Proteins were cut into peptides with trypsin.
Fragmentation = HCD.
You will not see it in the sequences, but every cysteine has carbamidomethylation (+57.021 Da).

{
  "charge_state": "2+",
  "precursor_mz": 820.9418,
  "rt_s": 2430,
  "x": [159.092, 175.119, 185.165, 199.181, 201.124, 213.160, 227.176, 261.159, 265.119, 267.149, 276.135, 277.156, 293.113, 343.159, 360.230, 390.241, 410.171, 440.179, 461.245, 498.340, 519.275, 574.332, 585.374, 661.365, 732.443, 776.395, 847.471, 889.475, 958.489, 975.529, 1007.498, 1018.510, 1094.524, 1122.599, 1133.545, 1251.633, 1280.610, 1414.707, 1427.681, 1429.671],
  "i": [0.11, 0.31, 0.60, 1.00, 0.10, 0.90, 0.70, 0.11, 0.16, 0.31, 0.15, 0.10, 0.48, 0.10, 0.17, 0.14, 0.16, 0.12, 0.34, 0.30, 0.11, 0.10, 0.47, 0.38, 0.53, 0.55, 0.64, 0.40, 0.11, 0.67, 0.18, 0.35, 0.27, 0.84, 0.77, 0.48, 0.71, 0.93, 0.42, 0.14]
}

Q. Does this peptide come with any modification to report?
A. No modifications to list.

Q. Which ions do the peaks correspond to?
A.
175.119  y(1)
498.340  y(4)
585.374  y(5)
732.443  y(6)
847.471  y(7)
975.529  y(8)
1122.599  y(9)
1251.633  y(10)
1414.707  y(11)
227.176  b(2)
390.241  b(3)
776.395  b(6)-18
199.181  a(2)
265.119  internal-YE-28
276.135  internal-FQ
277.156  internal-IY
293.113  internal-YE

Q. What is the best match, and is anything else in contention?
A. IIYEFQDFSPILR, firm, 99%

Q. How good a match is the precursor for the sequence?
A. That is an error of +4.9 ppm, since the calculated m/z is 820.9378.

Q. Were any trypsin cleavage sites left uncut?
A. Zero missed sites.